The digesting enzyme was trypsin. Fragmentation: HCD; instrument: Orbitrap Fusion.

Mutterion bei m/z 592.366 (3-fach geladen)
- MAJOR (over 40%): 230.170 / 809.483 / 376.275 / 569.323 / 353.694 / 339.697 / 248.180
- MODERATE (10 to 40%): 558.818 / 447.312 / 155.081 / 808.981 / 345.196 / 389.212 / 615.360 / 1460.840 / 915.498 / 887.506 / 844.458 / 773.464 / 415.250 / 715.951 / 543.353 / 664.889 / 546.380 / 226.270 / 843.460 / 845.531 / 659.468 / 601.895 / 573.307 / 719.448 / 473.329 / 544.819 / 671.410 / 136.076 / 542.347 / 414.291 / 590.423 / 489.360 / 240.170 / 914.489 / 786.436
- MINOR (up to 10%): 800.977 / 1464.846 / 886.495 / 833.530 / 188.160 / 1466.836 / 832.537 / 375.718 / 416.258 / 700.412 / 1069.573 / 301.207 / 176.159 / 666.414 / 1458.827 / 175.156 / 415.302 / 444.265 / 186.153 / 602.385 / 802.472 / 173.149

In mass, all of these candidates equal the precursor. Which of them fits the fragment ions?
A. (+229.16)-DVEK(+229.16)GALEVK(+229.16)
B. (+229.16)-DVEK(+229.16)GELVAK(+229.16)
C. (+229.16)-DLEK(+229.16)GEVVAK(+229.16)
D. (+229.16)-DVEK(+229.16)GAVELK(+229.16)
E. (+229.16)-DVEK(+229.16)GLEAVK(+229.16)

Option B. Ion types: b and y; matched: 9 for A, 15 for B, 9 for C, 10 for D and 11 for E.

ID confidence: 0.99
What each peak is: 376.28 is y1 | 447.31 is y2 | 546.38 is y3 | 659.47 is y4 | 845.53 is y6 | 601.90 is y7++ | 666.41 is y8++ | 715.95 is y9++ | 345.20 is b1 | 444.27 is b2 | 573.31 is b3 | 558.82 is b6++ | 615.36 is b7++ | 664.89 is b8++ | 700.41 is b9++ | 230.17 is cleaved tag